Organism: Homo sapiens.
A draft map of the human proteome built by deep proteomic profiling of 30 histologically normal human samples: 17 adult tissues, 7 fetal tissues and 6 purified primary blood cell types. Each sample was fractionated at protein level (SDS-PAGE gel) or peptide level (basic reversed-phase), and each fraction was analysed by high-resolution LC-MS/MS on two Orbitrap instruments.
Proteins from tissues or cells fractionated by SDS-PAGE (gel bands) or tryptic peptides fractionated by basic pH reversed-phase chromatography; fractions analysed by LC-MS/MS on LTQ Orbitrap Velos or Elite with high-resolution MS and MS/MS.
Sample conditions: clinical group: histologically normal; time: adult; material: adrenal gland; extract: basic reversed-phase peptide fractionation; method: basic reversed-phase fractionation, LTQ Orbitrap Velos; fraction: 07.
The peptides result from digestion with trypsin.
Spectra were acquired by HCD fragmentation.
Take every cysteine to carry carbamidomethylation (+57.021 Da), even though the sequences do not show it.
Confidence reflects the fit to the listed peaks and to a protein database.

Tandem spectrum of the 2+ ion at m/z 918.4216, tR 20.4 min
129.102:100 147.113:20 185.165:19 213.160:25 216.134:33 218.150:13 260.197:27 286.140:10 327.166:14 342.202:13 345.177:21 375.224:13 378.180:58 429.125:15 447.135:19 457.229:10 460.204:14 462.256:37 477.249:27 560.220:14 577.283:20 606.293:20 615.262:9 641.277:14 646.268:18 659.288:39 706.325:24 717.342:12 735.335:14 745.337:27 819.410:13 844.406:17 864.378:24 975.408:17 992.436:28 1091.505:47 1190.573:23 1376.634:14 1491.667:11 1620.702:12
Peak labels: {"y_1": 147.113, "y_2": 218.150, "y_3": 378.180, "y_4": 477.249, "y_5": 606.293, "y_6": 735.335, "y_7": 864.378, "y_8": 992.436, "y_9": 1091.505, "y_10": 1190.573, "y_12": 1376.634, "y_13": 1491.667, "y_14": 1620.702, "b_2": 216.134, "b_3": 345.177, "b_4": 460.204, "b_6": 646.268, "b_7": 745.337, "b_8": 844.406, "y_1-H2O": 129.102, "y_8-NH3": 975.408, "b_3-H2O": 327.166, "a_7": 717.342, "int. GEV": 286.140}
Top hit: SKEDGEVVQEEEVCAK 99%
Formula: C74H122N20O32S
Error: +1.7 ppm
Bond coverage: 13 of 15
Protein match: Cell death regulator Aven (AVEN, Q9NQS1)
Location: 313-328
Taxon: Homo sapiens
Precursor neutral mass: 1834.829 Da